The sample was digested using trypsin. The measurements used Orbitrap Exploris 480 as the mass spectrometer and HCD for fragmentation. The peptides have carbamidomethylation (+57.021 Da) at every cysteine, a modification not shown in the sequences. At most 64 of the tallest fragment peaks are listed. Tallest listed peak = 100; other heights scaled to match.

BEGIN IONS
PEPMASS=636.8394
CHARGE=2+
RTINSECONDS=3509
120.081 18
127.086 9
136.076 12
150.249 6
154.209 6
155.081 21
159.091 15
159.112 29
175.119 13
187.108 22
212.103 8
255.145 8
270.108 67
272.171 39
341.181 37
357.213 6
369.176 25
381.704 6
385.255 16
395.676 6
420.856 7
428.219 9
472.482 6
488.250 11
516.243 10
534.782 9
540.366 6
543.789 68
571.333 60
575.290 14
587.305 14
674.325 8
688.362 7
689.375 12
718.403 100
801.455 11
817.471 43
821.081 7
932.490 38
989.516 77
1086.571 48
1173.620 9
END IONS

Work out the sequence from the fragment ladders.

With a charge of 2+, the precursor at m/z 636.8394 amounts to 1271.664 Da as a neutral molecule.

From a start of water plus a proton (19.018), the y ions read from the C-terminal end:
y1 175.119: +156.101 = R
y2 272.171: +97.052 = P
y3 385.255: +113.084 = L/I
y4 571.333: +186.078 = W
y5 718.403: +147.070 = F
y6 817.471: +99.068 = V
y7 932.490: +115.019 = D
y8 989.516: +57.026 = G
y9 1086.571: +97.055 = P
What remains between the final y ion and the whole peptide (MH+)? 186.10 = a gap that fits S + V (order open)

b ions, from the N-terminus, starting at a proton (1.007):
b2 187.108: +186.101 = a gap that fits S + V (order open)
b4 341.181: +154.073 = a gap that fits G + P (order open)

These steps get as far as [gap 186.101]PGDVFWLPR, leaving the gaps open. L stands for leucine or isoleucine, which have the same mass.

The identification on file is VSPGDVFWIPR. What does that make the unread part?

Gap 186.101 -> VS (186.100)
Its calculated mass is 1271.666 Da, and the precursor gives 1271.664.

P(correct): 0.99
Identified fragments: imm F 120.081; int(PG-CO) 127.086; int(PG) 155.081; imm W 159.091; a2 159.112; y1 175.119; b2 187.108; y2-NH3 255.145; int(PGD) 270.108; y2 272.171; b4 341.181; int(PGDV) 369.176; y3 385.255; int(PGDVF) 516.243; y9-H2O²⁺ 534.782; y9²⁺ 543.789; y4 571.333; y10²⁺ 587.305; y5 718.403; y6 817.471; y7 932.490; y8 989.516; y9 1086.571